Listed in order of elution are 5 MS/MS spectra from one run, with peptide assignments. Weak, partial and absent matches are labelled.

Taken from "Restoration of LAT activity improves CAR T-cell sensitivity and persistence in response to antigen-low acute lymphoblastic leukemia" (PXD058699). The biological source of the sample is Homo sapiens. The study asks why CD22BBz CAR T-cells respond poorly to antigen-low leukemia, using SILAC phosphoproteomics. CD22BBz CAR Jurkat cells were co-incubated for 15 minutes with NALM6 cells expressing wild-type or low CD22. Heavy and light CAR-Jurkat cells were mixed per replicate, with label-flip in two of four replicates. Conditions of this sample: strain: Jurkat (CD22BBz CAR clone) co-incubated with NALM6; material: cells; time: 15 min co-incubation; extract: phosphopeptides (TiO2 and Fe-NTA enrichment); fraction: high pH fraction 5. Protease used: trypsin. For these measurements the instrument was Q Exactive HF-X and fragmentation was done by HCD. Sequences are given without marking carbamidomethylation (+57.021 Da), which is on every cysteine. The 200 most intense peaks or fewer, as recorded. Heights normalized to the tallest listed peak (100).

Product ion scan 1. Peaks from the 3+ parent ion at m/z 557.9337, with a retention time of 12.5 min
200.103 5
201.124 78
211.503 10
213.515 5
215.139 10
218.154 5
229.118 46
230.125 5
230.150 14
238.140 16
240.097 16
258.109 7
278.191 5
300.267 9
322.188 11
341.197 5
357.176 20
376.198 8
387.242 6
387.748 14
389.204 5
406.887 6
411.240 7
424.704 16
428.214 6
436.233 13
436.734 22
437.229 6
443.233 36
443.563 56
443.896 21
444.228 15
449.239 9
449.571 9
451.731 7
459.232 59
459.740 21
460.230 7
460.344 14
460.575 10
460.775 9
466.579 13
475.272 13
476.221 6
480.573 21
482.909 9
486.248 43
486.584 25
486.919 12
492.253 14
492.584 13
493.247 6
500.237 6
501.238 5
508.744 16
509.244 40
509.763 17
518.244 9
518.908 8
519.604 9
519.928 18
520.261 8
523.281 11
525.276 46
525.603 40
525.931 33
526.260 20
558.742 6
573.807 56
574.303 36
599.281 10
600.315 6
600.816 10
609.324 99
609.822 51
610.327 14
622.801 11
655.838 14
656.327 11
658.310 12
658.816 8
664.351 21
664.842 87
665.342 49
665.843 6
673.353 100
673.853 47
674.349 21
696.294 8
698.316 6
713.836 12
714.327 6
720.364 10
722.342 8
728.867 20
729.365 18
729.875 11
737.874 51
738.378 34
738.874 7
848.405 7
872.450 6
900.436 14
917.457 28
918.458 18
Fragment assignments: y(4) (475.272) | y(4)++ (238.140) | y(6)++ +FE (376.198) | y(10)++ (622.801) | y(11)++ +A (658.310) | y(12)++ +Q (722.342) | b(2) +VE (229.118) | b(3) +Q (357.176) | b(4) +A (428.214) | y(8)-H3PO4 (917.457) | y(8)-H3PO4++ (459.232) | y(9)-H3PO4++ (523.281) | y(10)-H3PO4++ (573.807) | y(11)-H3PO4++ (609.324) | y(12)-H3PO4++ (673.353) | y(12)-NH3++ (713.836) | y(13)-H3PO4++ (737.874) | a(2) (201.124) | p-H3PO4+++ (525.276) | internal QA (200.103) | internal TK (230.150) | internal EQ-H2O (240.097) | internal EQ (258.109) | y(11)-H3PO4++ M+1 (609.822) | y(11)-H3PO4++ M+2 (610.327) | y(11)++ M+1 (658.816) | y(12)-H3PO4++ M+1 (673.853) | y(12)-H3PO4++ M+2 (674.349) | y(13)-H3PO4++ M+1 (738.378) | y(13)-H3PO4++ M+2 (738.874) | y(8)-H3PO4 M+1 (918.458)
Candidate: VEQATKPS(+79.97)FESGRR
Confidence: near certain
Elemental formula: C67H111N22O26P
Share of listed intensity explained: 45%
From protein: RNA-binding motif protein, X chromosome (RBMX, P38159)
Location: 81-94

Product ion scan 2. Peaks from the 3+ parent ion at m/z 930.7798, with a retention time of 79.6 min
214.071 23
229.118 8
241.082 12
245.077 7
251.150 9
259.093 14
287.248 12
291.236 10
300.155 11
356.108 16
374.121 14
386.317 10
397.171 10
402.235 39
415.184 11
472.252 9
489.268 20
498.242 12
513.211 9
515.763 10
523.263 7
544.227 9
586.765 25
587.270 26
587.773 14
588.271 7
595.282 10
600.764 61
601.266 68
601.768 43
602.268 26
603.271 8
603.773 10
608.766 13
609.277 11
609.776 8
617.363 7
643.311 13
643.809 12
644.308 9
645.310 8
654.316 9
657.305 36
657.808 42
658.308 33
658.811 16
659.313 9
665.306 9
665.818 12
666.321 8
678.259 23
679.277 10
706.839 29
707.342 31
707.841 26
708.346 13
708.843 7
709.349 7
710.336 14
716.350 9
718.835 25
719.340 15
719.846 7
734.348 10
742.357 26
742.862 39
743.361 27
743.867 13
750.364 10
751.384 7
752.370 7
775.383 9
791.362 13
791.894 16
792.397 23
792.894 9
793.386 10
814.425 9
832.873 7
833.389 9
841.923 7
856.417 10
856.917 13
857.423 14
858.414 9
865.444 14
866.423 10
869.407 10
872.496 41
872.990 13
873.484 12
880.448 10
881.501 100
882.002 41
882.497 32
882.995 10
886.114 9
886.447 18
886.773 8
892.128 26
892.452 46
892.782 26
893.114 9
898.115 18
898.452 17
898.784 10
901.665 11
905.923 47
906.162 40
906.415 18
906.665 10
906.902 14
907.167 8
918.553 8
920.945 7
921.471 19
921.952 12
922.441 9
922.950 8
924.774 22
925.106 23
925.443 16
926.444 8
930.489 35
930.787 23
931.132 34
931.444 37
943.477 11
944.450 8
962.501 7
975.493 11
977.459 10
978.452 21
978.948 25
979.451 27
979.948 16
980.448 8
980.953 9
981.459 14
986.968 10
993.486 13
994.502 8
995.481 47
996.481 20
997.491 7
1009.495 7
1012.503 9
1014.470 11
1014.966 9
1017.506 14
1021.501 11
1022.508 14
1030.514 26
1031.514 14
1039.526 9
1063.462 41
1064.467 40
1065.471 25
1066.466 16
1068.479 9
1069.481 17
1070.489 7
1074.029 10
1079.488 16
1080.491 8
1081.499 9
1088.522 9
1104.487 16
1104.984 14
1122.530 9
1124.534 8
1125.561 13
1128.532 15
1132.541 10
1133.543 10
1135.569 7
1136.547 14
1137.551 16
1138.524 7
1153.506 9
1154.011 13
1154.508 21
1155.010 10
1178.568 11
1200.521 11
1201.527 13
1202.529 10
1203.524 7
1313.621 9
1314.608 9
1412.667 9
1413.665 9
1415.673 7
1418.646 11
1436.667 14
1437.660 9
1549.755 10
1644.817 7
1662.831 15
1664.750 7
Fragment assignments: y(4) (402.235) | y(5) +S (489.268) | y(6) +K (617.363) | y(13)++ (742.357) | y(19)++ (1088.522) | b(3) +EGL (300.155) | b(4) +D (415.184) | b(8) (865.444) | b(11) +QGQ (1178.568) | b(12)++ +E (654.316) | b(13) +E (1436.667) | b(13)++ (718.835) | b(14) +L (1549.755) | b(14)++ (775.383) | b(15) +L (1662.831) | y(9)-H3PO4 (943.477) | y(9)-H3PO4++ (472.252) | y(10)-H3PO4 (1030.514) | y(10)-H3PO4++ (515.763) | y(19)-H3PO4++ (1039.526) | b(4)-H2O (397.171) | b(7)-H2O (734.348) | b(9)-H2O (975.493) | b(13)-H2O (1418.646) | b(15)-H2O (1644.817) | b(16)-H2O++ (866.423) | b(24)-H2O++ (1313.621) | p-H3PO4+++ (898.115) | p-H2O+++ (924.774) | b(13)++ M+1 (719.340) | b(13)++ M+2 (719.846) | y(13)++ M+1 (742.862) | y(13)++ M+2 (743.361) | y(13)++ M+3 (743.867) | p-H3PO4+++ M+1 (898.452) | p-H3PO4+++ M+2 (898.784) | p-H2O+++ M+1 (925.106) | p-H2O+++ M+2 (925.443) | y(10)-H3PO4 M+1 (1031.514) | b(13) M+1 (1437.660)
Candidate: EGLDISHLQGQEELLSS(+79.97)QEKSPGTK
Confidence: likely
Competing matches: EGLDISHLQGQEELLS(+79.97)SQEKSPGTK, long shot; EGLDISHLQGQEELLSSQEKS(+79.97)PGTK, long shot
These differ only in where the modification sits.
From protein: Solute carrier family 12 member 2 (SLC12A2, P55011)
Location: 924-948

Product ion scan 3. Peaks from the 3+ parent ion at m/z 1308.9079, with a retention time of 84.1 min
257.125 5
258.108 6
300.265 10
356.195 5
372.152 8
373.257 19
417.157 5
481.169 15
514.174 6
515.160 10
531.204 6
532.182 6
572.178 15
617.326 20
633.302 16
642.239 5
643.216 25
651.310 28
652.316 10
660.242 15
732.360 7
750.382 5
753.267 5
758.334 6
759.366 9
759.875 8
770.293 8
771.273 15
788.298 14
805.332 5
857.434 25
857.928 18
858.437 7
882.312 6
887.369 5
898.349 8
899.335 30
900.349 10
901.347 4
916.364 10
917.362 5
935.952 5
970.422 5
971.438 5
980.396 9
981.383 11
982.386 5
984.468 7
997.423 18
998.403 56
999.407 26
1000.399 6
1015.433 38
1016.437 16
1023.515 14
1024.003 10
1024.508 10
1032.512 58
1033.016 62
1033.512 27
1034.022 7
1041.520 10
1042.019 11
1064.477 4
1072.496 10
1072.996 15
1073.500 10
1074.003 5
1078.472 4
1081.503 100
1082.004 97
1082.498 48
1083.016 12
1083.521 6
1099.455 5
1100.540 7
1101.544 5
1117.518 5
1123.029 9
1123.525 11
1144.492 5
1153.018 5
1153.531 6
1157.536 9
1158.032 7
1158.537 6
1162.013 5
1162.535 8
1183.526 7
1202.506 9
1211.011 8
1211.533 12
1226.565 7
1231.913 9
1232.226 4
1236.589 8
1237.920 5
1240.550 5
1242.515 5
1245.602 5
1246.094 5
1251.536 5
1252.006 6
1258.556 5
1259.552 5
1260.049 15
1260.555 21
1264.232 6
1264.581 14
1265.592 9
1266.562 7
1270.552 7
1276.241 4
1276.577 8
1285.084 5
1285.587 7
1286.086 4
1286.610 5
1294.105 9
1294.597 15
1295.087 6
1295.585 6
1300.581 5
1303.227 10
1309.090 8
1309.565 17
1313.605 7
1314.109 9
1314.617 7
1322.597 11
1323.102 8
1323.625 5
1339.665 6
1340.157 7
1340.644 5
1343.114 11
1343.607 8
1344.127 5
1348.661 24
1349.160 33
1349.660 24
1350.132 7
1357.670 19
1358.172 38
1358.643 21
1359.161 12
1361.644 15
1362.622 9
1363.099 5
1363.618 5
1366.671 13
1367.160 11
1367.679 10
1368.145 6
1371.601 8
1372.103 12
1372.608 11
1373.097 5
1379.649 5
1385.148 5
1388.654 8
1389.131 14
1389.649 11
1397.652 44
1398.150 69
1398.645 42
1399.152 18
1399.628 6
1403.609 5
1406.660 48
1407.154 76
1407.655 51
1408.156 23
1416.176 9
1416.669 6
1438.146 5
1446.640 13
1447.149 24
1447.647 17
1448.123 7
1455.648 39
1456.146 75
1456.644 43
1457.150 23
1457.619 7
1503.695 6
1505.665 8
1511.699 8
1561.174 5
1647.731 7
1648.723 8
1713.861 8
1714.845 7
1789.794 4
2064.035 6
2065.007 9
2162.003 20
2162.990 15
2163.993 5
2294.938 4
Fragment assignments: y(3) +VVR (373.257) | y(5) +ED (617.326) | y(6) +D (732.360) | y(12) (1361.644) | y(13)++ +R (759.366) | y(15) +PV (1713.861) | y(15)++ (857.434) | y(17)++ +SS(+79.97) (984.468) | y(19) +PP (2162.003) | y(19)++ (1081.503) | y(25)++ (1371.601) | y(27)++ +PA (1455.648) | b(2) +QE (258.108) | b(3) +N (372.152) | b(4) +C (532.182) | b(6) +GA (660.242) | b(7) +Q (788.298) | b(8) +Q (916.364) | b(9) +V (1015.433) | b(11) +PA (1183.526) | b(12) +G (1240.550) | y(13)-H2O++ (750.382) | y(19)-H3PO4 (2064.035) | y(19)-H3PO4++ (1032.512) | y(19)-H2O++ (1072.496) | y(19)-NH3++ (1072.996) | y(20)-H3PO4++ (1123.029) | y(24)-H3PO4++ (1294.105) | y(25)-H3PO4++ (1322.597) | y(25)-NH3++ (1363.099) | y(27)-H3PO4++ (1406.660) | y(27)-H2O++ (1446.640) | b(4)-H2O (514.174) | b(4)-NH3 (515.160) | b(5)-NH3 (572.178) | b(6)-H2O (642.239) | b(6)-NH3 (643.216) | b(7)-H2O (770.293) | b(7)-NH3 (771.273) | b(8)-H2O (898.349) | b(8)-NH3 (899.335) | b(9)-H2O (997.423) | b(9)-NH3 (998.403) | p-H3PO4+++ (1276.241) | p-NH3+++ (1303.227) | internal QQ (257.125) | internal QQV (356.195) | internal CGAQ (417.157) | y(13)++ M+1 (759.875) | y(15)++ M+1 (857.928) | y(15)++ M+2 (858.437) | b(8) M+1 (917.362) | b(9)-NH3 M+1 (999.407) | b(9) M+1 (1016.437) | y(19)-H3PO4++ M+1 (1033.016) | y(19)-H3PO4++ M+2 (1033.512) | y(19)-H3PO4++ M+3 (1034.022) | y(19)-NH3++ M+1 (1073.500) | y(19)-NH3++ M+2 (1074.003) | y(19)++ M+1 (1082.004) | y(19)++ M+2 (1082.498) | y(20)-H3PO4++ M+1 (1123.525) | p-H3PO4+++ M+1 (1276.577) | y(24)-H3PO4++ M+1 (1294.597) | y(24)-H3PO4++ M+2 (1295.087) | y(24)-H3PO4++ M+3 (1295.585) | y(25)-H3PO4++ M+1 (1323.102) | y(25)++ M+1 (1372.103) | y(25)++ M+2 (1372.608) | y(27)-H3PO4++ M+1 (1407.154) | y(27)-H3PO4++ M+2 (1407.655) | y(27)-H3PO4++ M+3 (1408.156) | y(27)-H2O++ M+1 (1447.149) | y(27)-H2O++ M+2 (1447.647) | y(27)++ M+1 (1456.146) | y(27)++ M+2 (1456.644) | y(27)++ M+3 (1457.150) | y(19) M+1 (2162.990) | y(19) M+2 (2163.993)
Candidate: QENCGAQQVPAGPGTST(+79.97)PPSS(+79.97)PVRTCGPLTDEDVVR
Confidence: likely
Competing matches: QENCGAQQVPAGPGTST(+79.97)PPS(+79.97)SPVRTCGPLTDEDVVR, long shot
These differ only in where the modification sits.
From protein: tRNA-dihydrouridine(47) synthase [NAD(P)(+)]-like (DUS3L, Q96G46)
Location: 257-292

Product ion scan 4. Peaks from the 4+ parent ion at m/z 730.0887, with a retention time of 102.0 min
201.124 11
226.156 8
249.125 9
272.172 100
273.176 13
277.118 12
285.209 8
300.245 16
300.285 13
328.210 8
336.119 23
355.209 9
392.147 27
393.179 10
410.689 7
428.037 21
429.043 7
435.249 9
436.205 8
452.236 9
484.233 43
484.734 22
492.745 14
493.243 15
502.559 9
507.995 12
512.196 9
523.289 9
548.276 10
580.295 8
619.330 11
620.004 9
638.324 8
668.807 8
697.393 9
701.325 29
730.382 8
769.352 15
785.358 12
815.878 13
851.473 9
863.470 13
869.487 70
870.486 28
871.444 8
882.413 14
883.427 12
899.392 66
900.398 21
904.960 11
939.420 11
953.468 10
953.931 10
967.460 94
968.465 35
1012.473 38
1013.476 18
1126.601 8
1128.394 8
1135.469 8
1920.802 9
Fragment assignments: y(2) +PR (272.172) | y(8) (967.460) | y(8)++ (484.233) | y(12)++ (701.325) | b(2) +KP (226.156) | b(5) +PEA (523.289) | b(6) +D (638.324) | b(7) +M(+15.99) (785.358) | b(7)++ (393.179) | b(8) +N (899.392) | b(9) +I (1012.473) | y(3)-H3PO4 (355.209) | y(8)-H3PO4 (869.487) | y(8)-H3PO4++ (435.249) | internal FE-CO (249.125) | internal FE (277.118) | internal GDY (336.119) | internal FED (392.147) | y(2) M+1 (273.176) | y(8)++ M+1 (484.734) | y(8)-H3PO4 M+1 (870.486) | b(8) M+1 (900.398) | y(8) M+1 (968.465) | b(9) M+1 (1013.476)
Candidate: KPPEADM(+15.99)NIFEDIGDYVPSTTKT(+79.97)PR
Confidence: likely

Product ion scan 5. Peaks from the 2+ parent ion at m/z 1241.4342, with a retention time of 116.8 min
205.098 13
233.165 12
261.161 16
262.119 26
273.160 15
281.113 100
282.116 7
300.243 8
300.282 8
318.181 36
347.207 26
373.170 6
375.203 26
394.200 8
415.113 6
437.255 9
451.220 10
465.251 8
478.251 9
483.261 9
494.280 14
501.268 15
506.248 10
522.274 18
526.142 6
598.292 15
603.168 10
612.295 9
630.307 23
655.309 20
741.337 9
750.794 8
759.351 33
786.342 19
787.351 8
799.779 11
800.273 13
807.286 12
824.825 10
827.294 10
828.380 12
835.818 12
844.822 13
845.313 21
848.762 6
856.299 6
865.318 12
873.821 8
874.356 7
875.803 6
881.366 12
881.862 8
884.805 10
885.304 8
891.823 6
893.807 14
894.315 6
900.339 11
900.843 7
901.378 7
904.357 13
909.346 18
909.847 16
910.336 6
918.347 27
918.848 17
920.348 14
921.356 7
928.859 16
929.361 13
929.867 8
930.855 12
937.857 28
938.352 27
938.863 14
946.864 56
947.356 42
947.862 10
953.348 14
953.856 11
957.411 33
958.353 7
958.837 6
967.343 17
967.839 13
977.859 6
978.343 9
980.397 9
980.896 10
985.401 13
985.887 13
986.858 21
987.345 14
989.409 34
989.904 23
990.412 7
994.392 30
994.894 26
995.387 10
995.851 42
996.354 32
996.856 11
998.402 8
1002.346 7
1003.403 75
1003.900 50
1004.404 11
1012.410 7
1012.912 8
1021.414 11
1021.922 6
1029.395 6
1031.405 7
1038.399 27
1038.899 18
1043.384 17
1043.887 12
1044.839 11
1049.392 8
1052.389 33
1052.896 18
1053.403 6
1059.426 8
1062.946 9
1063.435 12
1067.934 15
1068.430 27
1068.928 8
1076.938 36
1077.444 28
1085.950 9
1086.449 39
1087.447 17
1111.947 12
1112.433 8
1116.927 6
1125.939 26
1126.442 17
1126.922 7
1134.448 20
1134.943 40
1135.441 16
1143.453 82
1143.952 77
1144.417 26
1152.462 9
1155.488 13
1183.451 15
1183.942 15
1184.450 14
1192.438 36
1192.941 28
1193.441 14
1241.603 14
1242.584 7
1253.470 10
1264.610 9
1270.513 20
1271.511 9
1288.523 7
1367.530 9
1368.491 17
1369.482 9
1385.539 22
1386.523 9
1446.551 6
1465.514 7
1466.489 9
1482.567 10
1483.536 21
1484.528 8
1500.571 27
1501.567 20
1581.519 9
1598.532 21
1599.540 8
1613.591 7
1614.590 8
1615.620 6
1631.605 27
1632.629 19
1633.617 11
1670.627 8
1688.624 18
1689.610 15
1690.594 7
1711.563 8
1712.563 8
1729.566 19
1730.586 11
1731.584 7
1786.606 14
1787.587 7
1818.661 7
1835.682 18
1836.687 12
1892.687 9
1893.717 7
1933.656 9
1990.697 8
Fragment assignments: y(2) +FD (281.113) | y(3) +L (394.200) | y(4) +G (451.220) | y(5) +F (598.292) | y(6) +G (655.309) | y(7) +M (786.342) | y(8) +D (901.378) | b(3) +DEK (373.170) | b(4) +K (501.268) | b(5) +E (630.307) | b(6) +E (759.351) | b(11) (1466.489) | b(12) +D (1581.519) | b(13)++ +D (848.762) | b(17)++ (1044.839) | y(9)-H2O (998.402) | y(19)-H3PO4++ (1134.943) | b(4)-H2O (483.261) | b(5)-H2O (612.295) | b(6)-H2O (741.337) | b(7)-H3PO4 (828.380) | b(8)-H3PO4 (957.411) | b(9)-H3PO4 (1086.449) | b(10)-H3PO4 (1253.470) | b(11)-H3PO4 (1368.491) | b(12)-H3PO4 (1483.536) | b(13)-H3PO4 (1598.532) | b(13)-H3PO4++ (799.779) | b(14)-H3PO4 (1729.566) | b(15)-H3PO4 (1786.606) | b(15)-H3PO4++ (893.807) | b(16)-H3PO4 (1933.656) | b(16)-H3PO4++ (967.343) | b(17)-H3PO4 (1990.697) | b(17)-H3PO4++ (995.851) | b(18)-H3PO4++ (1052.389) | b(19)-H3PO4++ (1125.939) | p-H3PO4++ (1192.438) | internal GFG (262.119) | internal FGL (318.181) | internal GFGL (375.203) | internal FGLF (465.251) | y(2) M+1 (282.116) | y(7) M+1 (787.351) | b(13)-H3PO4++ M+1 (800.273) | b(15)-H3PO4++ M+1 (894.315) | b(16)-H3PO4++ M+1 (967.839) | b(17)-H3PO4++ M+1 (996.354) | b(17)-H3PO4++ M+2 (996.856) | b(18)-H3PO4++ M+1 (1052.896) | b(18)-H3PO4++ M+2 (1053.403) | b(9)-H3PO4 M+1 (1087.447) | b(19)-H3PO4++ M+1 (1126.442) | y(19)-H3PO4++ M+1 (1135.441) | p-H3PO4++ M+1 (1192.941) | p-H3PO4++ M+2 (1193.441) | b(12)-H3PO4 M+1 (1484.528) | b(13)-H3PO4 M+1 (1599.540)
Candidate: DEKKEES(+79.97)EES(+79.97)DDDMGFGLFD
Confidence: near certain
Elemental formula: C96H142N22O49P2S
Share of listed intensity explained: 34%
From protein: Large ribosomal subunit protein P2 (RPLP2, P05387)
Location: 96-115